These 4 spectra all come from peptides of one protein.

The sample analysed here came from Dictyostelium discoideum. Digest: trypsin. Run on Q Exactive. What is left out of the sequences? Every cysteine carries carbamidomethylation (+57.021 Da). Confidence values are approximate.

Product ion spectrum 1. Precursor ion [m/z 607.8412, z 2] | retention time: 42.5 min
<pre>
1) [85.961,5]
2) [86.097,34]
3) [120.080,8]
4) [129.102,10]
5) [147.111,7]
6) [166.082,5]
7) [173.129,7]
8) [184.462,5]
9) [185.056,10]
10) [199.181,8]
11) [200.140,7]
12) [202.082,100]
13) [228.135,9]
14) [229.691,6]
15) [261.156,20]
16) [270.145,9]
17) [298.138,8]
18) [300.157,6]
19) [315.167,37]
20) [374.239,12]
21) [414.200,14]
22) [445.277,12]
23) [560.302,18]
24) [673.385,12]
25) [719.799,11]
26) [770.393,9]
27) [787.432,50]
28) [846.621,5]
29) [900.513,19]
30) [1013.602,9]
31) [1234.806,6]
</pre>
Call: SNLLNIDALNK, 99%
Peak labels: 86.10 is L/I immonium, 129.10 is y1-H2O, 147.11 is y1, 185.06 is b2-NH3, 200.14 is int. NL-CO, 202.08 is b2, 228.14 is int. NL, 261.16 is y2, 298.14 is b3-NH3, 300.16 is int. IDA, 315.17 is b3, 374.24 is y3, 414.20 is int. NIDA, 445.28 is y4, 560.30 is y5, 673.39 is y6, 770.39 is b7, 787.43 is y7, 900.51 is y8, 1013.60 is y9

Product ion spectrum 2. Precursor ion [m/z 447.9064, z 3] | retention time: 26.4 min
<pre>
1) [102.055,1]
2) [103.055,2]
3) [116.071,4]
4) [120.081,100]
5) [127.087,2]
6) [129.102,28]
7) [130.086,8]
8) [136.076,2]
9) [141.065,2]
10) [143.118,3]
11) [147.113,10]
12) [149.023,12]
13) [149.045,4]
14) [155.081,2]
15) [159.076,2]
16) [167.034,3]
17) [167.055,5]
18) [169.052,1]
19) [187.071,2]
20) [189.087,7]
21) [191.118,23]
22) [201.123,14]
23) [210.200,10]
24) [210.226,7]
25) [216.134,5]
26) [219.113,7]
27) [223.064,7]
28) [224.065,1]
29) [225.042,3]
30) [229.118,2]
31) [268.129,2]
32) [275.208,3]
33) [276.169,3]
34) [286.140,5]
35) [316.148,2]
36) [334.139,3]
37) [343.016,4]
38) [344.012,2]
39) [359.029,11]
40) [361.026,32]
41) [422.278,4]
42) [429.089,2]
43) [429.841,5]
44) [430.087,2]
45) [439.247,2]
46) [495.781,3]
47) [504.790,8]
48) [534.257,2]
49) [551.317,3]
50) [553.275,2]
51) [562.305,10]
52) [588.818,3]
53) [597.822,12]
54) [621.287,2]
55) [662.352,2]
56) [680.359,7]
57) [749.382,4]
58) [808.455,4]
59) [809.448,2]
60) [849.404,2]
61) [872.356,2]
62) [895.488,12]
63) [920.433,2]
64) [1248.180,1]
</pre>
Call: FADLSKEEFKK, 99%
Peak labels: 102.06 is E immonium, 120.08 is F immonium, 129.10 is y1-H2O, 130.09 is y1-NH3, 147.11 is y1, 159.08 is int. AD-CO, 187.07 is int. AD, 191.12 is a2, 201.12 is int. LS, 216.13 is int. SK, 219.11 is b2, 229.12 is int. DL, 275.21 is y2, 276.17 is int. FK, 316.15 is int. DLS, 334.14 is b3, 422.28 is y3, 439.25 is y7-H2O^2+, 495.78 is y8-H2O^2+, 504.79 is y8^2+, 534.26 is b5, 551.32 is y4, 562.31 is y9^2+, 588.82 is y10-H2O^2+, 597.82 is y10^2+, 662.35 is b6, 680.36 is y5, 808.46 is y6, 895.49 is y7, 920.43 is b8

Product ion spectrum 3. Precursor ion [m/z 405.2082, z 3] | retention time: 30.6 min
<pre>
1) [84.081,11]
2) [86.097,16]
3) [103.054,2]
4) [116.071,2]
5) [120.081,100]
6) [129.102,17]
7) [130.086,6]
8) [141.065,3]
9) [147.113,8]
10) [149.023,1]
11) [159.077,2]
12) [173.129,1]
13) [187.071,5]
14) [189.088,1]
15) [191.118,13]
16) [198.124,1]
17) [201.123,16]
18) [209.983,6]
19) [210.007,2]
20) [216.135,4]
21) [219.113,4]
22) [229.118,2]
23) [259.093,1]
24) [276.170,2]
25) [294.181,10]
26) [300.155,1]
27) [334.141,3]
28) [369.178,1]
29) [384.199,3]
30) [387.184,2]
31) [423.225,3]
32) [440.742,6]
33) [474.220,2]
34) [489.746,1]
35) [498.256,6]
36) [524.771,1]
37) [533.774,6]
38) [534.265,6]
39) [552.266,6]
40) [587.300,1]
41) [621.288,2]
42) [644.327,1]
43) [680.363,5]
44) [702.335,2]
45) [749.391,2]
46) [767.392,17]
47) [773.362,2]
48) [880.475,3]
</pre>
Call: FADLSKEEFK, 99%
Peak labels: 84.08 is K-NH3 immonium, 86.10 is L/I immonium, 120.08 is F immonium, 129.10 is y1-H2O, 130.09 is y1-NH3, 147.11 is y1, 159.08 is int. AD-CO, 173.13 is int. LS-CO, 187.07 is int. AD, 191.12 is a2, 198.12 is int. SK-H2O, 201.12 is int. LS, 216.14 is int. SK, 219.11 is b2, 229.12 is int. DL, 259.09 is int. EE, 276.17 is y2-H2O, 294.18 is y2, 300.16 is int. ADL, 334.14 is b3, 369.18 is int. KEE-H2O, 384.20 is y6^2+, 387.18 is int. KEE, 423.23 is y3, 440.74 is y7^2+, 474.22 is int. SKEE, 489.75 is y8-NH3^2+, 498.26 is y8^2+, 524.77 is y9-H2O^2+, 533.77 is y9^2+, 552.27 is y4, 680.36 is y5, 749.39 is y6-H2O, 767.39 is y6, 880.48 is y7

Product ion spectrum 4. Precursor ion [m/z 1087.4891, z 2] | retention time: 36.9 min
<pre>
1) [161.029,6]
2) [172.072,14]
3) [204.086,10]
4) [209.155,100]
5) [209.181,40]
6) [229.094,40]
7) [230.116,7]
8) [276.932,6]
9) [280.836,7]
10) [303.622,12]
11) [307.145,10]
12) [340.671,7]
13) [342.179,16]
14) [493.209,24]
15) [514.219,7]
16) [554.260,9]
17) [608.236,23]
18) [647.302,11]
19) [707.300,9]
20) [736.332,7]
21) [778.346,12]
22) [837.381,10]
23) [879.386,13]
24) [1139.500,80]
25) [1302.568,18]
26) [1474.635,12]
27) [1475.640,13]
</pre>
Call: NGGIQTEATYPYTAVDGECK, 99%
Peak labels: 172.07 is b2, 229.09 is b3, 230.12 is int. QT, 307.15 is y2, 342.18 is b4, 493.21 is y4, 554.26 is b6-NH3, 608.24 is y5, 647.30 is int. PYTAVD, 707.30 is y6, 778.35 is y7, 879.39 is y8, 1139.50 is y10, 1302.57 is y11, 1474.64 is y13, 1475.64 is y13 13C

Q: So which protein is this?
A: Cysteine protease (DDB_G0291191, Q54F16).

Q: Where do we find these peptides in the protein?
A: SNLLNIDALNK (52-62), FADLSKEEFK (78-87), FADLSKEEFKK (78-88), NGGIQTEATYPYTAVDGECK (212-231).

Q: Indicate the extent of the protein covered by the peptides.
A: Covered: 42 of 352 residues = 12%.